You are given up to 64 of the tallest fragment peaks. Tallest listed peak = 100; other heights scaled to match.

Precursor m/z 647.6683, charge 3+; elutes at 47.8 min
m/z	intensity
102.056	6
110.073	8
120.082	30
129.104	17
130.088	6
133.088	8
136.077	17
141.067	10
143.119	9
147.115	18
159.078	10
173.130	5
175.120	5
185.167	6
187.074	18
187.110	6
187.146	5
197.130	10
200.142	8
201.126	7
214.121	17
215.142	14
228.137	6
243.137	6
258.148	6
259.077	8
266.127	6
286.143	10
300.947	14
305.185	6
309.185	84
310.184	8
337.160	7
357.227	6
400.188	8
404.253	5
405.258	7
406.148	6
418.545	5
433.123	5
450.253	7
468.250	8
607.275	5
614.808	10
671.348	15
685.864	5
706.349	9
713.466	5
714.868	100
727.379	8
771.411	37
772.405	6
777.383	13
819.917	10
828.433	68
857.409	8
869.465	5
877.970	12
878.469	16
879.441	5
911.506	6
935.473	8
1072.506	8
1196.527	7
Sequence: ADVNISIRPFGSSEYGTK
Conf.: 0.99
Modifications: none
Formula: C85H133N23O29
Mass error: +9.8 ppm
Cleavages seen: 11 of 17
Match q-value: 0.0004
Fragment assignments:
y13++: 714.868
y15++: 828.433
y14++: 771.411
imm(F): 120.082
y1: 147.115
b2: 187.074
y1-H2O: 129.104
imm(Y): 136.077
internal-VN: 214.121
y16++ M+1: 878.469
y12++: 671.348
y16++: 877.970
b3: 286.143
y15-NH3++: 819.917
a2: 159.078
y11++: 614.808
y13-NH3++: 706.349
y10: 1072.506
y17++: 935.473
y4: 468.250
b4: 400.188
internal-NI-CO: 200.142
internal-IS: 201.126
internal-SIR: 357.227
y3: 305.185
y1-NH3: 130.088
a3: 258.148
internal-NI: 228.137
imm(E): 102.056
internal-IS-CO: 173.130

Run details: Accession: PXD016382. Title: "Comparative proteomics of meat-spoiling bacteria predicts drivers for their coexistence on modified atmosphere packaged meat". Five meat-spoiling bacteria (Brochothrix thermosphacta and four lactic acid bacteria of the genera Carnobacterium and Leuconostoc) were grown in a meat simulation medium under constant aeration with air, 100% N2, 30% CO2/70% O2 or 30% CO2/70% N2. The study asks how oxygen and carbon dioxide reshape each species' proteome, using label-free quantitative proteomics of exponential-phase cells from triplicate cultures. The proteins were cleaved with trypsin. These are HCD spectra acquired on Q Exactive HF-X.